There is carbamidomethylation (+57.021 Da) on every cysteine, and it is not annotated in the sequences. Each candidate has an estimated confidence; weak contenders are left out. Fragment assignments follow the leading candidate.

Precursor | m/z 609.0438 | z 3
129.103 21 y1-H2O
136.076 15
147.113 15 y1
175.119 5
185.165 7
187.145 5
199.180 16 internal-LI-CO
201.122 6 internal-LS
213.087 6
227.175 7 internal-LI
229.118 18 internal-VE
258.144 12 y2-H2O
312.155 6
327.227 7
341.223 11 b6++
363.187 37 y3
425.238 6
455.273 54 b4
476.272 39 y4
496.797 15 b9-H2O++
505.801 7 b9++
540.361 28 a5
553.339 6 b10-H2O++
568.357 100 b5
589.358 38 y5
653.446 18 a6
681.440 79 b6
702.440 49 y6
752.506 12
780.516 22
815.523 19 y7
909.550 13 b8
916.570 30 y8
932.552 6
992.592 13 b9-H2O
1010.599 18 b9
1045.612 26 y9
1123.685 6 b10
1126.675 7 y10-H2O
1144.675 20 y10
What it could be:
  RIGQLIVETLLLLSEK (secure, 99%)
PTMs: none
Chemical formula: C83H149N21O24
Precursor error: +0.6 ppm
Bond coverage: 11 of 15
Organism: Nematostella vectensis
Order not shown by the fragments: R1-Q4, S14-E15

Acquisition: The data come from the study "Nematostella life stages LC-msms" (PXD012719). The sample under study is from Nematostella vectensis. The digest was prepared with trypsin. These are HCD spectra acquired on Q Exactive.